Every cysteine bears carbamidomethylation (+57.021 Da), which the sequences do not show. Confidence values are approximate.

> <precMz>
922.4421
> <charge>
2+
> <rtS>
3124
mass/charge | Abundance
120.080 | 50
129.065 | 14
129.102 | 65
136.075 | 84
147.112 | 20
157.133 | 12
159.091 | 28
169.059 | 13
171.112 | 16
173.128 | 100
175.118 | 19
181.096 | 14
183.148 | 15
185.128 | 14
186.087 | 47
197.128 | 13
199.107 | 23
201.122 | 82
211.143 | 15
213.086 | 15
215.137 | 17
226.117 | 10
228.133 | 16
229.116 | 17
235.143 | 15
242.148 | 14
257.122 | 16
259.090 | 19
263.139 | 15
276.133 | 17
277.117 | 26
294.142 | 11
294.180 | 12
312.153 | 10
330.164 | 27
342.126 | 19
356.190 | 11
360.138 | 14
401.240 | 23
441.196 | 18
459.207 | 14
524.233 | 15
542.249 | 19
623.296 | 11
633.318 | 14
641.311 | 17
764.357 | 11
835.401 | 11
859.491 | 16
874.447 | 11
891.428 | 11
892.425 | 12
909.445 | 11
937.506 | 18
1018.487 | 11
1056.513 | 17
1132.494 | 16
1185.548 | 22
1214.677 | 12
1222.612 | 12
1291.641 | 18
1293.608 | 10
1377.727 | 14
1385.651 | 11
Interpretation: TVEETVEFDKLMAGQF (confidence 99%)
PTMs: none | Elemental formula: C82H126N18O28S | Theoretical neutral mass: 1842.8710 Da | Explained intensity: 41% | Backbone bonds with an ion: 8 of 15 | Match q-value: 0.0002 | Observed mass: 1842.870 Da
Assignments: 120.080 is imm(F); 173.128 is a2; 201.122 is b2; 257.122 is int AGQ; 276.133 is y2-18; 277.117 is y2-17; 294.142 is y2; 312.153 is b3-18; 330.164 is b3; 342.126 is int EET-18; 360.138 is int EET; 441.196 is b4-18; 459.207 is b4; 542.249 is b5-18; 641.311 is b6-18; 891.428 is y8-18; 892.425 is y8-17; 909.445 is y8; 1056.513 is y9; 1185.548 is y10; 1291.641 is b11; 1385.651 is y12

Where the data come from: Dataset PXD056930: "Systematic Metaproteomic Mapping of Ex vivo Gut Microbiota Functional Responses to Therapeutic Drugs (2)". Experimental condition: organism: human gut metagenome; material: feces (ex vivo cultured gut microbiota). Proteolytic enzyme: trypsin. Measured on Orbitrap Exploris 480 (HCD).